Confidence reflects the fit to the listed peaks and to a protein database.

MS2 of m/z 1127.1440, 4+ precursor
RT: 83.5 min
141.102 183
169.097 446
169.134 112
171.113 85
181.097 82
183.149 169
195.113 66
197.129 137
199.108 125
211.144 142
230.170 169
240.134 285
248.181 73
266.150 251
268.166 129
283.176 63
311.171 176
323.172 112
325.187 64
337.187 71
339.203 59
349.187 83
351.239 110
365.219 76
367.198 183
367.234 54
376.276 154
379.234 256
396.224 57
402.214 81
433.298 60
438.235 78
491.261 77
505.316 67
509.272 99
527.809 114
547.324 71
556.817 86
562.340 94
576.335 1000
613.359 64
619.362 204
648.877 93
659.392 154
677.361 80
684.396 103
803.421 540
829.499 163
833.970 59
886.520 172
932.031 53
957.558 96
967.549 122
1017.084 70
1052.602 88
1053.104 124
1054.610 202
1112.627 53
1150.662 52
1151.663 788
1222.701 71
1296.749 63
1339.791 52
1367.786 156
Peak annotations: 376.276: y1+ +K(+229.16), 505.316: y2+ +E, 562.340: y3+ +G, 619.362: y4+ +G, 829.499: y6+ +PL, 886.520: y7+ +G, 957.558: y8+ +A, 1054.610: y9+ +P, 527.809: y9++, 1151.663: y10+ +P, 576.335: y10++, 1222.701: y11+ +A, 803.421: b6+, 402.214: b6++, 1112.627: b9+ +PIV, 556.817: b9++, 613.359: b10++ +I, 1296.749: b11+ +A, 648.877: b11++, 1367.786: b12+ +A, 684.396: b12++, 833.970: b15++ +PTT, 932.031: b17++ +PV, 967.549: b18++ +A, 1017.084: b19++ +V, 1052.602: b20++ +A, 1150.662: b22++ +PV, 1339.791: a12+, 141.102: AP-CO internal, 169.097: AP internal, 169.134: PV-CO internal, 171.113: VA internal, 181.097: PT-H2O internal, 183.149: PI-CO internal, 195.113: PP internal, 197.129: PV internal, 199.108: PT internal, 211.144: PI internal, 240.134: AAP internal, 266.150: PAP internal, 268.166: PVA internal, 311.171: PAAA internal, 323.172: PPAG internal, 325.187: GPLG internal, 337.187: AAPP internal, 339.203: AVAP internal, 365.219: APVP internal, 367.198: PAPT internal, 367.234: PVAV internal, 379.234: PAPL internal, 438.235: PTPAA internal, 509.272: PTPAAA internal, 547.324: PAPLPA internal, 230.170: tag ion, 1053.104: b20++ isotope
Sequences that fit:
* (+229.16)-RGSTGDPIVIAAPTTPVAVAPVPAPLPAPTPAAAPPAGPLGGEK(+229.16) (90%)
Calculated mass: 4504.5463 Da
Mass error: +0.1 ppm
Observed mass: 4504.547 Da
Order taken from the database: R1-D6, P7-V9, P13-T15, P16-V17, P21-V22, P23-A33, P39-L40

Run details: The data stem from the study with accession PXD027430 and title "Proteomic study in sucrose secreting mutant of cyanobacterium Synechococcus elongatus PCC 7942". Sample from Synechococcus elongatus PCC 7942 = FACHB-805. Recorded for this sample: strain: PCC 7942. Peptides were generated by digestion with trypsin. Which instrument? Q Exactive HF.